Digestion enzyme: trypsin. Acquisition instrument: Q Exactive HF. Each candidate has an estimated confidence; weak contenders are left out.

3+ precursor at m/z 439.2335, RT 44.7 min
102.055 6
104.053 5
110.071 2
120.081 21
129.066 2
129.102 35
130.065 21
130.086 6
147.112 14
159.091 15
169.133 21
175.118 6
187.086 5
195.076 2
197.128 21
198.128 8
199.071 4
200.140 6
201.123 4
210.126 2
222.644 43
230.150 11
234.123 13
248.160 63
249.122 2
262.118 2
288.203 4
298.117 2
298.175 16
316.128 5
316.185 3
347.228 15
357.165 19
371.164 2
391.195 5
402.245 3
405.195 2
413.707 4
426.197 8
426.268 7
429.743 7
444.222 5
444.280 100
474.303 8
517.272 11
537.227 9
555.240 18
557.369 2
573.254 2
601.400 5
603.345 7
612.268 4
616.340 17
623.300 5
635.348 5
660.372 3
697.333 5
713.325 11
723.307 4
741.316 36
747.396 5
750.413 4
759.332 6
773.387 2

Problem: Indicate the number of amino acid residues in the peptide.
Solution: It contains 11 residues.

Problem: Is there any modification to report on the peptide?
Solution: None.

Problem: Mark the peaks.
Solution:
444.280 y4
248.160 y2
222.644 y4 2+
741.316 b6-H2O
129.102 y1-H2O
169.133 internal-PV-CO
197.128 internal-PV
555.240 b5-H2O
298.175 internal-PVT
347.228 y3
159.091 imm(W)
147.112 y1
230.150 y2-H2O
426.197 b4-H2O
426.268 y4-H2O
102.055 a1
759.332 b6
130.086 y1-NH3
200.140 internal-AK
444.222 internal-KEW
316.128 internal-EW
201.123 internal-VT
557.369 y5
573.254 b5
298.117 internal-EW-H2O
371.164 b6-H2O 2+

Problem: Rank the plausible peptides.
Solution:
1. EDAKEWIPVTK (prob. 0.99)

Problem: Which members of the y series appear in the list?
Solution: y1, y2, y3, y4 and y5.

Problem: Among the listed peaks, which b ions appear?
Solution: b5 and b6.

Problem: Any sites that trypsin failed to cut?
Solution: Total missed: 1 (after K4).

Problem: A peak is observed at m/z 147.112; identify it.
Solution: m/z 147.112 = y1; the last residue (K), charge 1+.